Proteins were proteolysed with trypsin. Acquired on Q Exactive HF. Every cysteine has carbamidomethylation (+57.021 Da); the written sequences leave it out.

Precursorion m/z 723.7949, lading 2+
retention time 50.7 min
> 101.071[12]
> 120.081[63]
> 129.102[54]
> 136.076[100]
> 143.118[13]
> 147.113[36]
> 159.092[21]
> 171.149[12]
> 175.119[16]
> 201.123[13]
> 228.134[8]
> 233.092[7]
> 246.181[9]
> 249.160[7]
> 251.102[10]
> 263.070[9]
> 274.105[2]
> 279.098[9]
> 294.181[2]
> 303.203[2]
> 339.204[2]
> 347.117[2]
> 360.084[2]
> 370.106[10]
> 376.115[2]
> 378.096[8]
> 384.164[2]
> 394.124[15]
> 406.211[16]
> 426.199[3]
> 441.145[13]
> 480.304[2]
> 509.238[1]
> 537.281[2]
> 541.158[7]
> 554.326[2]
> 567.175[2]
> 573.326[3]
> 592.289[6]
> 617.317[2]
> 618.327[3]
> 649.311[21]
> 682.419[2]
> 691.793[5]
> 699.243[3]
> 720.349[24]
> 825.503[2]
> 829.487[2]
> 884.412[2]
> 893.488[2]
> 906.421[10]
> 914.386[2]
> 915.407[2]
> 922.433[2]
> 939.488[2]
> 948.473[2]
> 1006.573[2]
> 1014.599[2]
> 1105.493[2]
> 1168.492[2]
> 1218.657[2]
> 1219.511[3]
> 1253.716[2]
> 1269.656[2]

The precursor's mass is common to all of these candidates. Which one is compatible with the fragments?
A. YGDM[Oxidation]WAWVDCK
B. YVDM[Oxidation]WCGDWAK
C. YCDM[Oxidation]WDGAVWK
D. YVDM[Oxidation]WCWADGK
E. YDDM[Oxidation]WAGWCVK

Candidate E. How many b and y ions does each candidate match? 1 for A, 1 for B, 1 for C, 1 for D and 11 for E.

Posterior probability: 0.99
Fragment assignments: 129.102 [y1-H2O] | 136.076 [Imm-Y] | 147.113 [y1] | 159.092 [Imm-W] | 246.181 [y2] | 251.102 [a2] | 263.070 [DM[Oxidation] internal] | 279.098 [b2] | 347.117 [WC internal] | 376.115 [b3-H2O] | 378.096 [DDM[Oxidation] internal] | 394.124 [b3] | 406.211 [y3] | 541.158 [b4] | 592.289 [y4] | 649.311 [y5] | 691.793 [prec-CH4SO^2+] | 720.349 [y6] | 906.421 [y7] | 1168.492 [y9] | 1219.511 [y10-CH4SO]